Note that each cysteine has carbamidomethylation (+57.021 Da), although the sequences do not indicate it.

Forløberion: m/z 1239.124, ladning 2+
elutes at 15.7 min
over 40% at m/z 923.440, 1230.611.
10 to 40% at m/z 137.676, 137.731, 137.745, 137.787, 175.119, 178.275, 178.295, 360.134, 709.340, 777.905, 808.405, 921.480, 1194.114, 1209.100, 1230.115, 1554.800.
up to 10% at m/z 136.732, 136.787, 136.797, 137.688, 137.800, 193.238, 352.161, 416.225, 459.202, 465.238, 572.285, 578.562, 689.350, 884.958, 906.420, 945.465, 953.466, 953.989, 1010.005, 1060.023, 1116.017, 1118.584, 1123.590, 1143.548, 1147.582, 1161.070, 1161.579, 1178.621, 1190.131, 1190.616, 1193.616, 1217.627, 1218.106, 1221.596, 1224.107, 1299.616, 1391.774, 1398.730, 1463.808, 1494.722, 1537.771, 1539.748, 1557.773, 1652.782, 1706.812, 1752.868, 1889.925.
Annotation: 1230.61 = precursor-NH3²⁺; 923.44 = b8; 1230.12 = precursor-H2O²⁺; 1554.80 = y13; 777.91 = y13²⁺; 360.13 = b3; 175.12 = y1; 808.41 = b7; 921.48 = y8; 709.34 = b6; 459.20 = b4; 1161.58 = y10-NH3; 1178.62 = y10; 572.29 = b5; 1652.78 = y14-NH3; 1123.59 = y19²⁺; 1537.77 = y13-NH3; 1143.55 = b20-NH3²⁺; 352.16 = internal HVD; 1539.75 = b13-NH3; 906.42 = b8-NH3; 1299.62 = b11; 884.96 = b15²⁺
Best match: CAQVLHVDYGRKELVSCSSLR, almost certain
Modified residues: only the fixed ones
Molecular formula: C104H173N33O33S2
Share of listed intensity explained: 58%
Bond coverage: 11 of 20
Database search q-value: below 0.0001
From protein: Tudor domain-containing protein 6 (Tdrd6, P61407)
Organism: Mus musculus

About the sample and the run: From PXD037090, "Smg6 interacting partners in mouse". The sample is from Mus musculus. The study asks how the NMD endonuclease SMG6 acts in male germ cells and whether it links to the chromatoid body and the piRNA pathway. Testis lysates from adult mice were immunoprecipitated with anti-SMG6, anti-SMG7 or rabbit IgG control, and the bound proteins were identified by mass spectrometry. The sample: material: chromatoid body from testis; genotype: control (Smg6 floxed, Ngn3-Cre negative); extract: DDX4 immunoprecipitation (chromatoid body isolation). The digesting enzyme was trypsin. MS instrument: LTQ Orbitrap Elite | fragmentation: HCD.